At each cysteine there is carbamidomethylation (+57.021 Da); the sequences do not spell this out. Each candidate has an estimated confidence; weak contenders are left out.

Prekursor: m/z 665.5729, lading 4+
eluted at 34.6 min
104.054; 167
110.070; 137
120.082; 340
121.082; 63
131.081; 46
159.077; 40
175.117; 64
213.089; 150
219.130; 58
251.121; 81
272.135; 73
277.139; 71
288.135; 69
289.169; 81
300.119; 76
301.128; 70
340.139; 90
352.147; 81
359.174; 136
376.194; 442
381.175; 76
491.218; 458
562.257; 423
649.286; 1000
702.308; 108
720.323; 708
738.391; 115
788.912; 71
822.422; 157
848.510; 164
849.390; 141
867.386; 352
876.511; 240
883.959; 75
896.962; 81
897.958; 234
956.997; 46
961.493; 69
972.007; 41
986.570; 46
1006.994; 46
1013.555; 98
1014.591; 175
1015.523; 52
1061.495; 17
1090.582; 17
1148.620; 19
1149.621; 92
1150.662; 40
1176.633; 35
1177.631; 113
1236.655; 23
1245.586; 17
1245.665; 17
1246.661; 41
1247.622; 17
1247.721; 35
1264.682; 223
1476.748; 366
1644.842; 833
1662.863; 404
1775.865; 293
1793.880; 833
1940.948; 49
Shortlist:
1. HRGPITTIHYSPDVSMFASADSNR, probability 90%
Precursor mass error: +0.6 ppm | Bonds covered: 10 of 23 | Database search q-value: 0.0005 | Neutral mass: 2658.262 Da
Annotated peaks:
y6	649.286
y7	720.323
y4	491.218
y3	376.194
y5	562.257
y8	867.386
immonium F	120.082
b16-NH3	1775.865
b8	876.511
immonium M	104.054
a8	848.510
b15-H2O²⁺	822.422
y8-H2O	849.390
immonium H	110.070
y3-NH3	359.174
y7-H2O	702.308
b9	1013.555
y7-NH3²⁺	352.147
int SPD	300.119
y2-NH3	272.135
b2-NH3	277.139
int HY	301.128
y1	175.117
int AS-CO	131.081
int AS	159.077
b10	1176.633
a10	1148.620
b11-H2O	1245.665

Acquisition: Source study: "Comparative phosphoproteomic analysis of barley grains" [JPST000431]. Experimental condition: organism: Hordeum vulgare; material: seed embryo; extract: phosphopeptide enrichment (HAMMOC). Cleaved with trypsin. Measured on TripleTOF 5600.